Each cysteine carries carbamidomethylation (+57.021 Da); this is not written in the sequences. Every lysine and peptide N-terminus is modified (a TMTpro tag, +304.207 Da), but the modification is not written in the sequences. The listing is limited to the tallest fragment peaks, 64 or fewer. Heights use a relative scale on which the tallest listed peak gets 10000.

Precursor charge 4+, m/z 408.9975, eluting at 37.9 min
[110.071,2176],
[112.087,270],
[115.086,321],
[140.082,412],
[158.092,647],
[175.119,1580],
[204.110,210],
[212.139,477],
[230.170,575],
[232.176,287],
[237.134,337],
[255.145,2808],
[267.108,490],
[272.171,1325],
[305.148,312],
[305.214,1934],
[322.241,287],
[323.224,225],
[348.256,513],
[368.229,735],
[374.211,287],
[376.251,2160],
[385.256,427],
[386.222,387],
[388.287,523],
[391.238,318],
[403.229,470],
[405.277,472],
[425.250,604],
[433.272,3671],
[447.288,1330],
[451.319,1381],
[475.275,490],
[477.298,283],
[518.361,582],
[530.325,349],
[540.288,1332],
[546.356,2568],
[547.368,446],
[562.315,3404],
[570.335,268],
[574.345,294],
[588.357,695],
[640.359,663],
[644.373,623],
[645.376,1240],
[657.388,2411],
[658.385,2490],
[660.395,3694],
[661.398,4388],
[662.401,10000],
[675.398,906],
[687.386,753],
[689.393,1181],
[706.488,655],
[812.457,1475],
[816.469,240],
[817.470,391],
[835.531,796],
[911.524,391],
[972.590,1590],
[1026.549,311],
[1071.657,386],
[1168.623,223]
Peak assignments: 451.319: y1 +K, 706.488: y3 +VR, 835.531: y4 +E, 972.590: y5 +H, 1071.657: y6 +V, 376.251: b1 +A, 447.288: b2 +A, 562.315: b3 +D, 1026.549: b7, 348.256: a1, 110.071: H immonium, 112.087: R-NH3 immonium, 305.214: intact tag
Best hit: AADVHEVRK (prob. 0.99)
Modifications: only the fixed ones | Theoretical neutral mass: 1631.9604 Da | Precursor mass error: +0.3 ppm | Share of listed intensity explained: 23% | Bonds covered: 8 of 8 | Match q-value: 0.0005 | From protein: Pyruvate kinase PKM (Pkm, P52480) | Organism: Mus musculus | Precursor neutral mass: 1631.961 Da | Stretches of unproven order: none

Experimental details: Derived from Mus musculus. Sample details: material: chondrocytes; extract: total protein (unenriched); fraction: 02. Protein cleavage by trypsin. These spectra were measured on Orbitrap Fusion Lumos.